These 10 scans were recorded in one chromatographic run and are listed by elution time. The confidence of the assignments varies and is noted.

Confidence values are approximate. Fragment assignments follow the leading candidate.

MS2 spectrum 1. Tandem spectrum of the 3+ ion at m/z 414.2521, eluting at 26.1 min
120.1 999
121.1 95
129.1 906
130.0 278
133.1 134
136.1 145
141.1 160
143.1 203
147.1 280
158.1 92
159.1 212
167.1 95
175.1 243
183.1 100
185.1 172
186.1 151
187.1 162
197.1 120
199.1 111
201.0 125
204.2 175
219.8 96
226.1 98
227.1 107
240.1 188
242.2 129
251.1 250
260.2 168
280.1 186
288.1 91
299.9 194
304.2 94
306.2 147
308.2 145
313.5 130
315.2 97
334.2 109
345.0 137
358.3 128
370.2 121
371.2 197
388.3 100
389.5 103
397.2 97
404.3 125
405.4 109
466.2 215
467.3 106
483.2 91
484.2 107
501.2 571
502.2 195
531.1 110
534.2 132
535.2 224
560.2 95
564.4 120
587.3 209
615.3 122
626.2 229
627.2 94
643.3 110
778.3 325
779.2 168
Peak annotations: 129.1 [b2++]; 175.1 [y1]; 370.2 [b6++]; 404.3 [y3]; 466.2 [b4]; 501.2 [y4]; 502.2 [y4 isotope]; 626.2 [b5]; 627.2 [b5 isotope]
Suggested sequence: VRPIC[+57.0215]LPTKR selected as M+1
Assignment confidence: 0.99
Formula: C54H98N18O13S

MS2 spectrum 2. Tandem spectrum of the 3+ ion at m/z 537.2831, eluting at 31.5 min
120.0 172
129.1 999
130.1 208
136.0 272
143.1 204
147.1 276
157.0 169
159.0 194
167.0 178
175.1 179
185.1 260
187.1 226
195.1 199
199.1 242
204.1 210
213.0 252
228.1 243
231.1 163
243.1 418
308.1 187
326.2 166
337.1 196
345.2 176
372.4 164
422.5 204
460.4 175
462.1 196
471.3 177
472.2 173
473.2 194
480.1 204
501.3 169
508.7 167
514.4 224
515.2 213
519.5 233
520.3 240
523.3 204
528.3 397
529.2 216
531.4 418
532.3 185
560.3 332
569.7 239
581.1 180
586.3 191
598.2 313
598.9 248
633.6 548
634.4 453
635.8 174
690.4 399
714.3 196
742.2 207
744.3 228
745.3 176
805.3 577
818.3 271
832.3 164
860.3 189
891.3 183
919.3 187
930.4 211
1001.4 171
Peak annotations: 129.1 [y1-H2O]; 147.1 [y1]; 213.0 [b2-H2O]; 231.1 [b2]; 326.2 [b3-H2O]; 501.3 [y9++]; 531.4 [prec-H2O+++]; 560.3 [y4]; 569.7 [y10++]; 598.2 [y11++]; 633.6 [y12++]; 690.4 [y13++]; 744.3 [y6]; 930.4 [y8]; 1001.4 [y9]
Suggested sequence: ETIAGHAADALNNK[+57.0215]K
Assignment confidence: 0.65

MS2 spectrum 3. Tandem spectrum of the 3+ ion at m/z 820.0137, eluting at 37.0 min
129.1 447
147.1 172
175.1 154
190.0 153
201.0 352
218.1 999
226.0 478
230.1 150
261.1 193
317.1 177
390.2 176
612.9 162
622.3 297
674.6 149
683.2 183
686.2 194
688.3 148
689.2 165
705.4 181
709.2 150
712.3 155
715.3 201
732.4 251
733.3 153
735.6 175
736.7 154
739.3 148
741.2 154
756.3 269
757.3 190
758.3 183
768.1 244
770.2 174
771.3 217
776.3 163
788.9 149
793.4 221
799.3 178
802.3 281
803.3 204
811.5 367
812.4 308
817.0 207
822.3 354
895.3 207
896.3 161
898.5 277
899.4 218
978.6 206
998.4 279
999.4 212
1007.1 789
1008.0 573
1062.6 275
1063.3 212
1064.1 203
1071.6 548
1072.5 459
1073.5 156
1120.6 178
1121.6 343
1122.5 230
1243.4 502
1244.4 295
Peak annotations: 129.1 [y1-H2O]; 147.1 [y1]; 190.0 [a2]; 218.1 [b2]; 261.1 [y2]; 317.1 [b3]; 390.2 [y3]; 622.3 [y10++]; 686.2 [y11++]; 732.4 [y6]; 733.3 [y6 isotope]; 817.0 [y13++]; 895.3 [y7]; 898.5 [y14++]; 978.6 [y15++]; 1007.1 [y16++]; 1062.6 [y17-H2O++]; 1071.6 [y17++]; 1243.4 [y10]; 1244.4 [y10 isotope]
Suggested sequence: GC[+57.0215]VEGC[+57.0215]YC[+57.0215]TKPGH[+57.0215]YLNDENK
Assignment confidence: 0.70

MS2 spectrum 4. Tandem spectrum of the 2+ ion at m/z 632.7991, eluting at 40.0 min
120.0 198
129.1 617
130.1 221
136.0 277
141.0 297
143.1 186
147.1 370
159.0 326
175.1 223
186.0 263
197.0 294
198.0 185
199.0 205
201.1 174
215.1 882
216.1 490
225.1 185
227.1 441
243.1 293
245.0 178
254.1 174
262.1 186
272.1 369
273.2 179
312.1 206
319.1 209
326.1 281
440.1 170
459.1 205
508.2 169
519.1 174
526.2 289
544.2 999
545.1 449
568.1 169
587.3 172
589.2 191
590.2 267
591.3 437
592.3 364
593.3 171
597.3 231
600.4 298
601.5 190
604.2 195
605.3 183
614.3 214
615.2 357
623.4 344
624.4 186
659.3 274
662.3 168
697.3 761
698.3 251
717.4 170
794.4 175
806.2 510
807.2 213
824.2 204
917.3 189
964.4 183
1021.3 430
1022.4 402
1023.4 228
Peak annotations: 120.0 [imm. F]; 129.1 [y1-H2O]; 147.1 [y1]; 215.1 [a2]; 225.1 [b2-H2O]; 243.1 [b2]; 245.0 [y2-NH3]; 262.1 [y2]; 312.1 [b3-H2O]; 319.1 [y3]; 440.1 [b4-H2O]; 526.2 [y5-H2O]; 544.2 [y5]; 545.1 [y5 isotope]; 587.3 [b5-H2O]; 623.4 [prec-H2O++]; 659.3 [y6]; 806.2 [y7]; 807.2 [y7 isotope]; 1021.3 [y9]
Suggested sequence: ELSQFDPQGDK selected as M+1
Assignment confidence: 0.99
Formula: C54H82N14O21

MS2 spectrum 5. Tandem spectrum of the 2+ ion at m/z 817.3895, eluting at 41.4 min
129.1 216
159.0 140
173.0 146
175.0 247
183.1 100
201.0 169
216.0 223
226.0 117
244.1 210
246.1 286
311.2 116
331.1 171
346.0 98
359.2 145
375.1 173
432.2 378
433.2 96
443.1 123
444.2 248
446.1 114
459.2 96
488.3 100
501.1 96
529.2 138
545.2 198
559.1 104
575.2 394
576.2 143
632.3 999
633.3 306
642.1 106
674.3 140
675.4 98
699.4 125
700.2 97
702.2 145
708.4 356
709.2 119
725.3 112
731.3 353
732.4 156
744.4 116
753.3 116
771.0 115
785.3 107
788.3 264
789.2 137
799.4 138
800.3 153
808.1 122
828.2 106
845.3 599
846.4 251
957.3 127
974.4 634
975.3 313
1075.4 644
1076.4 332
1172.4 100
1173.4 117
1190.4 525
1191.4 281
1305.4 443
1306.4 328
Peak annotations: 173.0 [a2]; 175.0 [y1]; 183.1 [b2-H2O]; 201.0 [b2]; 246.1 [y2]; 311.2 [b3-H2O]; 432.2 [y3]; 433.2 [y3 isotope]; 444.2 [b4]; 545.2 [y4]; 559.1 [b5]; 632.3 [y5]; 633.3 [y5 isotope]; 708.4 [y12-H2O++]; 731.3 [y6]; 732.4 [y6 isotope]; 845.3 [y7]; 846.4 [y7 isotope]; 974.4 [y8]; 975.3 [y8 isotope]; 1075.4 [y9]; 1076.4 [y9 isotope]; 1173.4 [y10-NH3]; 1190.4 [y10]; 1191.4 [y10 isotope]; 1305.4 [y11]; 1306.4 [y11 isotope]
Suggested sequence: LSQDDTENVSIE[+57.0215]AR
Assignment confidence: 0.55
Alternative assignments: LSQDDTE[+57.0215]NVSIEAR (prob. 0.15)

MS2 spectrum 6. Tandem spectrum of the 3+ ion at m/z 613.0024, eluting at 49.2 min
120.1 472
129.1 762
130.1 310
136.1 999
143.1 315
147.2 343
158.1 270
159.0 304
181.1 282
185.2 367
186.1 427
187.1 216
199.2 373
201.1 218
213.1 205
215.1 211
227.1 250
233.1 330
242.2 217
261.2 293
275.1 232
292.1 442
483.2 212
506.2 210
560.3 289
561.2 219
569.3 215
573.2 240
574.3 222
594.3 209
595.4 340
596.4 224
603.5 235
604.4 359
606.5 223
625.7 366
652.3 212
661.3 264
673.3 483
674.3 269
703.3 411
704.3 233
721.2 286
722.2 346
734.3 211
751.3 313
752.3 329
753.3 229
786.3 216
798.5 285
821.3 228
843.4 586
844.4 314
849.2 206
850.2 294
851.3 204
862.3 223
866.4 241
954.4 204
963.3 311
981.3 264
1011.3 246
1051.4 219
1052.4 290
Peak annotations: no assignments
Suggested sequence: no confident match

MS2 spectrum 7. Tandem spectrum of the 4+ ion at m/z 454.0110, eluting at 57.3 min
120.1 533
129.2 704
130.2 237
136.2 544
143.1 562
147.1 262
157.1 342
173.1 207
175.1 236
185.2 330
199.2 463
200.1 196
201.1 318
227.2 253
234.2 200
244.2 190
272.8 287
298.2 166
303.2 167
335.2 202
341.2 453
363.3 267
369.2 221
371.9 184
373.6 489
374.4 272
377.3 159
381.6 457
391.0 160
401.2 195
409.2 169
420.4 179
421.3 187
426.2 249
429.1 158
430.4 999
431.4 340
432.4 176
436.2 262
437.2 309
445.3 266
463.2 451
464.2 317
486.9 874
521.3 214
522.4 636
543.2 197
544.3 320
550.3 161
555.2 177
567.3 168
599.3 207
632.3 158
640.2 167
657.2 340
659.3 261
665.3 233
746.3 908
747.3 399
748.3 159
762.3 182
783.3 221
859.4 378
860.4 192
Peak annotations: 157.1 [y1-H2O]; 175.1 [y1]; 303.2 [y2]; 373.6 [y6++]; 421.3 [b7++ or y7-H2O++]; 430.4 [y7++]; 486.9 [y8++]; 522.4 [y9++]; 543.2 [b4]; 544.3 [y4]; 640.2 [b5-NH3]; 657.2 [b5]; 659.3 [y5]; 746.3 [y6]; 747.3 [y6 isotope]; 859.4 [y7]; 860.4 [y7 isotope]
Suggested sequence: [+57.0215]-LKEDNLALLSDLKQR
Assignment confidence: 0.45
Alternative assignments: LKE[+57.0215]DNLALLSDLKQR (prob. 0.15); LKED[+57.0215]NLALLSDLKQR (prob. 0.10)

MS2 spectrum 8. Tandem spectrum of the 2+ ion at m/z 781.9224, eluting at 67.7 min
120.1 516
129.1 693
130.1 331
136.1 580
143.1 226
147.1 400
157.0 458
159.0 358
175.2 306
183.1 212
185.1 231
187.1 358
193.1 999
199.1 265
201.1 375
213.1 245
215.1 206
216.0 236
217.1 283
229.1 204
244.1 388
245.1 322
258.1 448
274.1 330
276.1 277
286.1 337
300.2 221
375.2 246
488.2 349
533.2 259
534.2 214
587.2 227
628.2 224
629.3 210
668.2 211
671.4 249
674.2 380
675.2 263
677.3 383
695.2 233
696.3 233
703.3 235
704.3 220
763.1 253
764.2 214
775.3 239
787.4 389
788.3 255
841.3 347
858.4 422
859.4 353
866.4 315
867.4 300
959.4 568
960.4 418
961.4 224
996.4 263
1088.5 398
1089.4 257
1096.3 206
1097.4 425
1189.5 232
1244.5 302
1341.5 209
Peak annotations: 129.1 [a2 or y1-H2O]; 147.1 [y1]; 157.0 [b2]; 258.1 [a3]; 276.1 [y2]; 286.1 [b3]; 375.2 [y3]; 488.2 [y4]; 587.2 [y5]; 674.2 [y6]; 703.3 [y13++]; 775.3 [b8]; 787.4 [y7]; 788.3 [y7 isotope]; 858.4 [y8]; 959.4 [y9]; 960.4 [y9 isotope]; 1088.5 [y10]; 1089.4 [y10 isotope]; 1189.5 [y11]
Suggested sequence: VGESTETALSVLVEK selected as M+1
Assignment confidence: 0.99
Formula: C67H116N16O26

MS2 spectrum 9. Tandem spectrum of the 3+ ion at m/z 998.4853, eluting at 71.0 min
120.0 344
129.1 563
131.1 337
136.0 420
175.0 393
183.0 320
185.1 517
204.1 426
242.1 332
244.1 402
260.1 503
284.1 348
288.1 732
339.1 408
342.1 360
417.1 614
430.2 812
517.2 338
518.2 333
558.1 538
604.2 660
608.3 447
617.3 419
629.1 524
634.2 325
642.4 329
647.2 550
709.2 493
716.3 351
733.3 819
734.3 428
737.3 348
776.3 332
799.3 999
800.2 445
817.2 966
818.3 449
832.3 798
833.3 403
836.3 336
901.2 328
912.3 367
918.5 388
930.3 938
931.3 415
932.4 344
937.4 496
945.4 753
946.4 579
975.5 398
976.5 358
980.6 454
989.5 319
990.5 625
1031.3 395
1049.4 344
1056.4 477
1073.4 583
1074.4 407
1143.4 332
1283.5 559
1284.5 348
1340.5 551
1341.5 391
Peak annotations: 129.1 [y1-H2O]; 131.1 [a1]; 204.1 [y2]; 260.1 [a2]; 288.1 [b2]; 417.1 [b3]; 430.2 [y4]; 517.2 [y5]; 604.2 [y6]; 629.1 [b5-H2O]; 647.2 [b5]; 733.3 [y7]; 817.2 [b7-H2O]; 818.3 [b7-H2O isotope]; 832.3 [y8]; 833.3 [y8 isotope]; 945.4 [y9]; 946.4 [y9 isotope]; 1049.4 [b9]; 1073.4 [y10]; 1074.4 [y10 isotope]; 1283.5 [y12]; 1284.5 [y12 isotope]; 1340.5 [y13]; 1341.5 [y13 isotope]
Suggested sequence: [+57.0215]-TEETESTITTTTTAEGPIQIVESSPEGK
Assignment confidence: 0.50
Alternative assignments: TE[+57.0215]ETESTITTTTTAEGPIQIVESSPEGK (prob. 0.20)

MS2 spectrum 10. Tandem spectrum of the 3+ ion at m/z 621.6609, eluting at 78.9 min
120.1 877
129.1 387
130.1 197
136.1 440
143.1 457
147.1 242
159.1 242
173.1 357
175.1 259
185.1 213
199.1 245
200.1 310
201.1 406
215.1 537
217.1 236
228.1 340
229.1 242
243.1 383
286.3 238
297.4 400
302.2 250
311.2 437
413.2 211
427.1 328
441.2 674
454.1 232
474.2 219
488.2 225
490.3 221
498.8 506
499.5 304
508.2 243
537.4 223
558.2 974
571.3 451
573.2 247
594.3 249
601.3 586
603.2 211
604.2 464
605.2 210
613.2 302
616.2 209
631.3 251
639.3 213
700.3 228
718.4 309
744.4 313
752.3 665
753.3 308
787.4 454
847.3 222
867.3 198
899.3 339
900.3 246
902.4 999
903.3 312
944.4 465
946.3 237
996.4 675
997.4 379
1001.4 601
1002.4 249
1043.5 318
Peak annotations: 120.1 [imm. F]; 136.1 [imm. Y]; 143.1 [a1]; 147.1 [y1]; 200.1 [a2]; 228.1 [b2]; 413.2 [a4]; 441.2 [b4]; 498.8 [y8++]; 537.4 [y4]; 613.2 [y10++]; 639.3 [b6]; 752.3 [y6 or b7]; 847.3 [y15++]; 867.3 [b8]; 899.3 [y7]; 900.3 [y7 isotope]; 996.4 [y8]; 997.4 [y8 isotope]
Suggested sequence: [+57.0215]-LGVNPTLDPFSQNLYK
Assignment confidence: 0.85
Formula: C85H131N21O26

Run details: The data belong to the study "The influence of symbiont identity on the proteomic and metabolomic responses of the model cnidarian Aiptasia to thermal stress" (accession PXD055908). Sample organism: Exaiptasia diaphana. Host fraction separated from symbionts by centrifugation, freeze-dried; proteins from metabolite-extraction pellet by filter-aided prep (SDC, reduction, alkylation, trypsin), C18 desalting; nanoLC C18 gradient, Orbitrap Fusion Lumos DDA top-20 HCD, ion-trap MS2. Recorded for this sample: material: host tissue fraction (symbionts removed). Peptides were produced with trypsin as the protease. The instrument in this experiment was Orbitrap Fusion Lumos; ions were fragmented by HCD. Fragment masses are of low resolution, good to about 0.5 m/z.